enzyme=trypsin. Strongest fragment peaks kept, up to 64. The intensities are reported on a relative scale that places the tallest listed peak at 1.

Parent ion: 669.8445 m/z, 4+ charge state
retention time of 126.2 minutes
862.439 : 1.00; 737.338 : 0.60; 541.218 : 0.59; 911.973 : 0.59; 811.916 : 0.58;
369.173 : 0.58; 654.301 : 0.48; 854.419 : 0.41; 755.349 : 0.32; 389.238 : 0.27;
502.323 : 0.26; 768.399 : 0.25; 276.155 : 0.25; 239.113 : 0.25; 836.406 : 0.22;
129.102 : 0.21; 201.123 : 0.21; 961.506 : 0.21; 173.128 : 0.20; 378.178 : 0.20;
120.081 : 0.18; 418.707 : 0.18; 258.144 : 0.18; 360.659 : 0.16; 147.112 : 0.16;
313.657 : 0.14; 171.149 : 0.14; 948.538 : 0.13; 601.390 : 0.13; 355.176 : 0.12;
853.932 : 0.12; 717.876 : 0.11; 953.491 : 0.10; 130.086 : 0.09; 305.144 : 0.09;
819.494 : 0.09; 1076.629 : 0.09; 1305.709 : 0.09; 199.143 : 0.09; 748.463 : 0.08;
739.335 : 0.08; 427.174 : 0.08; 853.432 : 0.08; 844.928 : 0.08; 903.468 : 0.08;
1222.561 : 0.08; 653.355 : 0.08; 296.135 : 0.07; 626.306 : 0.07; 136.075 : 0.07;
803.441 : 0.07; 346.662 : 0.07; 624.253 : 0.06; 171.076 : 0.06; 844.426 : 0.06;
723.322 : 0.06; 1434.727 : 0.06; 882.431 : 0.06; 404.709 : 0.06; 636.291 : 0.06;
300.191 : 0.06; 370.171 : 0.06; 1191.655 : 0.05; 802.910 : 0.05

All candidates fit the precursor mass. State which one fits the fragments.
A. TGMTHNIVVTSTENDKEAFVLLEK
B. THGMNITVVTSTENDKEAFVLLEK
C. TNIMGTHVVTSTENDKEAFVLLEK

B fits best.

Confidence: confident
Peak identities: y1 = 147.112; y2 = 276.155; y3 = 389.238; y4 = 502.323; y5 = 601.390; y6 = 748.463; y7 = 819.494; y8 = 948.538; y9 = 1076.629; y10 = 1191.655; y11 = 1305.709; y11++ = 653.355; y12++ = 717.876; y13++ = 768.399; y14++ = 811.916; y15++ = 862.439; y16++ = 911.973; y17++ = 961.506; b2 = 239.113; b3 = 296.135; b4 = 427.174; b5 = 541.218; b6 = 654.301; b7 = 755.349; b7++ = 378.178; b8 = 854.419; b9 = 953.491; y1-H2O = 129.102; y1-NH3 = 130.086; y2-H2O = 258.144; y14-H2O++ = 802.910; y15-H2O++ = 853.432; y15-NH3++ = 853.932; y16-NH3++ = 903.468; b6-H2O = 636.291; b7-H2O = 737.338; b7-H2O++ = 369.173; b8-H2O = 836.406; b8-H2O++ = 418.707; a6 = 626.306; VV-CO internal = 171.149; TV-CO internal = 173.128; VV internal = 199.143; TV internal = 201.123; TVV internal = 300.191; immonium F = 120.081